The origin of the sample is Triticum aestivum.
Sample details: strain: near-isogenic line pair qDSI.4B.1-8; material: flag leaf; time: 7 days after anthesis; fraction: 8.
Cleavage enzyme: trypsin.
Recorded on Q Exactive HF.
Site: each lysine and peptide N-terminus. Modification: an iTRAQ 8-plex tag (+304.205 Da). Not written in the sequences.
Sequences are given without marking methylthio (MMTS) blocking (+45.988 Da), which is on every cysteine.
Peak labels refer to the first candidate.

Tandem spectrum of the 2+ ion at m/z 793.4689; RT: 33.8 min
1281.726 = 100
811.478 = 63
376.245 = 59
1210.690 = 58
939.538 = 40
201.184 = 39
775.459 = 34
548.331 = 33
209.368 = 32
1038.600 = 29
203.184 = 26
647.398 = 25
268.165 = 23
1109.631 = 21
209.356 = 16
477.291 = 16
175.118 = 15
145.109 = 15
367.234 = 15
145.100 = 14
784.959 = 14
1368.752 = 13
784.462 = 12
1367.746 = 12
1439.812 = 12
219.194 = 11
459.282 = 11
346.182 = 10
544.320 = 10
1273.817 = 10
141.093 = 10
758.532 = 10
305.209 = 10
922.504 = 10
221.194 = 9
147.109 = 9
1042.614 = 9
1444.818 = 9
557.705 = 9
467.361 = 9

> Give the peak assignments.
* 175.118 = y1
* 346.182 = y4
* 544.320 = y6
* 811.478 = y9
* 939.538 = y10
* 1038.600 = y11
* 1109.631 = y12
* 1210.690 = y13
* 376.245 = b1
* 477.291 = b2
* 548.331 = b3
* 647.398 = b4
* 775.459 = b5
* 1042.614 = b8
* 922.504 = y10-NH3
* 459.282 = b2-H2O
* 784.462 = precursor-H2O++
* 784.959 = precursor-NH3++
* 268.165 = internal PAV
* 367.234 = internal PAVV
* 305.209 = whole tag

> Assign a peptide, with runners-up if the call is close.
ATAVQPAVVVGGGR (prob. 99%)

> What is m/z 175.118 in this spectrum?
Peak m/z 175.118 -> y1: the last residue (R), charge 1+.

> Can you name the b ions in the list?
b1, b2, b3, b4, b5 and b8.

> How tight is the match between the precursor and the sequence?
The calculated m/z is 793.4700, so the error is -1.4 ppm.

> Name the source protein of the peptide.
Uncharacterized protein (LOC123149947, A0A3B6RTF9), residues 51 to 64 (shared; other genes: 2).